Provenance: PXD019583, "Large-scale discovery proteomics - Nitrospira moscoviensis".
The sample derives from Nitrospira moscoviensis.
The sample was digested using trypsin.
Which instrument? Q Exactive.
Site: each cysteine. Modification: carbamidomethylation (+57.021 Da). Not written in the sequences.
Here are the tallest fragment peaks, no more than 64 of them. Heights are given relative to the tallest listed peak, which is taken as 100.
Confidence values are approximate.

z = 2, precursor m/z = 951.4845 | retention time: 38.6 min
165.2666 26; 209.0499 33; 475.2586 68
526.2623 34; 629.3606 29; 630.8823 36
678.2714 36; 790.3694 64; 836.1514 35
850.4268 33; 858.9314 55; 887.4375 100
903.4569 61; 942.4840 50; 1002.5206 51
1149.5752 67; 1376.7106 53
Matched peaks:
475.2586 → y4
790.3694 → y7
903.4569 → y8
1002.5206 → y9
1149.5752 → y10
1376.7106 → y12
858.9314 → y16^2
887.4375 → y17^2
526.2623 → b6
850.4268 → y16-NH3^2
942.4840 → precursor-H2O^2
What it could be:
1. KGPAGDQVFVIEADRDGK - 90%
Molecular formula: C82H132N24O28; Error: -5.2 ppm; Matched intensity: 77%; Backbone bonds with an ion: 8 of 17; Protein: Putative RND efflux system, membrane fusion protein (NITMOv2_0021, A0A0K2G6B4); Species: Nitrospira moscoviensis; Observed mass: 1900.954 Da; Residues whose order the peaks leave open: P3-D6, Q7-V8, E12-D14, R15-K18